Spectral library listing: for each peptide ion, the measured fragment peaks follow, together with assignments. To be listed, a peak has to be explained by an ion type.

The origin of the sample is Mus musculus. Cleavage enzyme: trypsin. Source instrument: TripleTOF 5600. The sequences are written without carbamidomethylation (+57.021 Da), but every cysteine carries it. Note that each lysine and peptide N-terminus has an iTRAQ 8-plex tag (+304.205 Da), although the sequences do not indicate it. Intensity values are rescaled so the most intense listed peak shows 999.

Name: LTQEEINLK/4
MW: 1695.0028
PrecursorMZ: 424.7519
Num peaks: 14
102.0540 167 imm(E)
305.2103 391 intact tag
359.1517 80 int(TQE)
390.2992 166 a1+
418.2932 723 b1+
451.3162 999 y1+
501.3249 215 b2-H2O+
519.3451 97 b2+
564.3968 128 y2+
629.3851 118 b3-H2O+
647.3968 138 b3+
661.4160 126 y3-NH3+
776.4400 182 b4+
905.4876 154 b5+
Match probability: 90%

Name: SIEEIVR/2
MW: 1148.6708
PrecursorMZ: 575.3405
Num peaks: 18
158.0926 89 y1-NH3+
175.1192 381 y1+
257.1609 138 y2-NH3+
274.1881 52 y2+
372.1784 53 int(IEE)
387.2711 190 y3+
392.2422 198 b1+
487.3192 50 b2-H2O+
505.3267 65 b2+
516.3116 198 y4+
634.3742 167 b3+
645.3560 184 y5+
735.4221 62 a4+
758.4504 114 y6+
763.4164 405 b4+
876.4957 163 b5+
975.5651 62 b6+
1149.6824 999 p+
Match probability: 99%

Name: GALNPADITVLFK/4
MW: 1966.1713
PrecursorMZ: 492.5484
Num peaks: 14
201.1203 148 int(TV)
284.1241 676 int(PAD)
362.2338 360 b1+
405.2806 240 a2+
433.2689 874 b2+
451.3152 964 y1+
498.2566 69 int(PADIT)
546.3553 426 b3+
598.3835 548 y2+
660.3886 999 b4+
711.4757 99 y3+
828.4799 189 b6+
943.5182 161 b7+
1139.6332 74 b9-H2O+
Match probability: 99%

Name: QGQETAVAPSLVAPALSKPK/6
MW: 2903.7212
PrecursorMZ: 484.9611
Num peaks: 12
305.2101 633 intact tag
433.2685 698 b1+
451.3141 999 y1+
490.2986 168 b2+
548.3719 258 y2+
618.3482 433 b3+
747.3871 206 b4+
816.5210 221 y10++
830.4307 243 b5-H2O+
848.4458 183 b5+
919.4773 295 b6+
1067.6968 157 y4+
Match probability: 99%

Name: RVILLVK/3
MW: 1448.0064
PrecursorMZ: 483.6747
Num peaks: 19
280.6933 89 b2++
305.2101 104 intact tag
451.3128 692 y1+
461.3094 549 b1+
532.3826 149 a2+
543.3506 698 b2-NH3+
550.3826 312 y2+
560.3754 176 b2+
645.4655 560 a3+
656.4337 499 b3-NH3+
663.4731 141 y3+
673.4653 254 b3+
758.5494 753 a4+
769.5184 337 b4-NH3+
786.5459 999 b4+
871.6337 530 a5+
882.5950 77 b5-NH3+
899.6318 462 b5+
998.7024 147 b6+
Match probability: 99%